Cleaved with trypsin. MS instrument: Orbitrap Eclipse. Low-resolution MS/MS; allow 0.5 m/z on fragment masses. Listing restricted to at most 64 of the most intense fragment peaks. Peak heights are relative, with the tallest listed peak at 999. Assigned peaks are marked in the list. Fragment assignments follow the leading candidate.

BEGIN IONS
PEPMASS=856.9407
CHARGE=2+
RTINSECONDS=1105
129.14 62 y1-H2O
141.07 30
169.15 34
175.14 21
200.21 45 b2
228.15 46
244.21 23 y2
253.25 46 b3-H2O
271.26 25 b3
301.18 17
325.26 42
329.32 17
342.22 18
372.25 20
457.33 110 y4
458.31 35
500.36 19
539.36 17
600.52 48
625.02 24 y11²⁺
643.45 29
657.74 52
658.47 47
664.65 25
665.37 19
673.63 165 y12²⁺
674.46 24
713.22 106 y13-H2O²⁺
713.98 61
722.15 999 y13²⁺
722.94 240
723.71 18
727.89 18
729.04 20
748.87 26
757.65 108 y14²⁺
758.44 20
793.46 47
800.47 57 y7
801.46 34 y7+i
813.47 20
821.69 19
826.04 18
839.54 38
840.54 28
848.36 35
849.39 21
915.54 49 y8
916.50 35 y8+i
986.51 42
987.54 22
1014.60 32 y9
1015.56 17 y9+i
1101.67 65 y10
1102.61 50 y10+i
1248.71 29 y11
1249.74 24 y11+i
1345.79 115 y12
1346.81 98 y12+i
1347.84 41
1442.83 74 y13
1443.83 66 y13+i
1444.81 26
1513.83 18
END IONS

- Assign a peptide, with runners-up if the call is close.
  AKAPPFSVDNNDGRPK
Est. probability: 0.99

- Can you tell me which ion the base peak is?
  m/z 722.15: y13²⁺, the last 13 residues (PPFSVDNNDGRPK), charge 2+.

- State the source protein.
  Uncharacterized protein (TGME49_266630, A0A125YLZ6), residues 14 to 29.

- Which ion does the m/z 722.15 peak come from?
  m/z 722.15, ion y13²⁺, the last 13 residues (PPFSVDNNDGRPK), charge 2+.